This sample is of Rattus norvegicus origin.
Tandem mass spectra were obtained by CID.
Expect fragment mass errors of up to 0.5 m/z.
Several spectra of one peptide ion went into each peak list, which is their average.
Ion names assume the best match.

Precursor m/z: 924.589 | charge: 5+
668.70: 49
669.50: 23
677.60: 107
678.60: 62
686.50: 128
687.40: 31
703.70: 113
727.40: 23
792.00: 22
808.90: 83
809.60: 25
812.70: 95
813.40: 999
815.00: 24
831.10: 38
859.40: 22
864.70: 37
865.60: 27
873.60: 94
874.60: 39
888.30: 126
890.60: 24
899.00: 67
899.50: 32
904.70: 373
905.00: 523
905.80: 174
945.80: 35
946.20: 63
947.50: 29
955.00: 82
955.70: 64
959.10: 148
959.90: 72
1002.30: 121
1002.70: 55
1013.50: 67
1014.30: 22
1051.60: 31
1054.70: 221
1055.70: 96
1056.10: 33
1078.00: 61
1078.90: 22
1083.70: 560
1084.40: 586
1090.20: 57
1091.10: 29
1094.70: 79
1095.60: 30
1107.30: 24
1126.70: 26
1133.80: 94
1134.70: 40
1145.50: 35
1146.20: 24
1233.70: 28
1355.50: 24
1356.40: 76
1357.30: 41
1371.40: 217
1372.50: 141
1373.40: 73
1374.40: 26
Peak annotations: b13++ = 686.50, y15++ = 813.40, b16++ = 873.60, y25+++ = 904.70, b17++ = 955.00, y26+++ = 959.10, y19++ = 1054.70, y29+++ = 1083.70, y21++ = 1133.80, b13+ = 1371.40, b13+ isotope = 1372.50
Matches:
- DGPMC[Carbamidomethyl]MHDNQGGAPNYYPNSFSAPEQQGSALEHHSQC[Carbamidomethyl]SADVK, 90%
PTMs: carbamidomethylation on C5 and carbamidomethylation on C37 | Source protein: Catalase (Cat, P04762) | Position in protein: 389-430 | Order taken from the database: D1-A13, P14-Y16, P18-F21, S22-A23, P24-Q27, G28-K42